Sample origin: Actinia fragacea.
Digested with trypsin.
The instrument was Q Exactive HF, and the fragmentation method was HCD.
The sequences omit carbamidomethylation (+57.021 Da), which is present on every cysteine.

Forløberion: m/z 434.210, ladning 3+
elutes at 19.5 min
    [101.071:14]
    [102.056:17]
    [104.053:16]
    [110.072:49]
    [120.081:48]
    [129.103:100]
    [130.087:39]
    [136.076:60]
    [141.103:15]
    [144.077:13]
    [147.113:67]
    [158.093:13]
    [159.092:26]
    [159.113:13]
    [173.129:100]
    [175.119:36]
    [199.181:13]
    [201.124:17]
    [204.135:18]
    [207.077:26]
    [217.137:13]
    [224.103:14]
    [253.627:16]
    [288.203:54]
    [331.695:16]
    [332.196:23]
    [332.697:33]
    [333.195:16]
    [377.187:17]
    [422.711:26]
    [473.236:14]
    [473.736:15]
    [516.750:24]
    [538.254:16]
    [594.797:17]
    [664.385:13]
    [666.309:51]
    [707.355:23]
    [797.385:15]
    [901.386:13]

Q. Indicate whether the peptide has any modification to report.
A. No modifications to list.

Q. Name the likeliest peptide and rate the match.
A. NGPSTHCITWK, 99%

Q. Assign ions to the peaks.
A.
* 147.113 = y1+
* 333.195 = y2+
* 707.355 = y5+
* 422.711 = y6++
* 473.236 = y7++
* 516.750 = y8++
* 377.187 = y9+++
* 129.103 = y1-H2O+
* 130.087 = y1-NH3+
* 144.077 = a2+
* 110.072 = imm H
* 159.092 = imm W
* 473.736 = y7++ isotope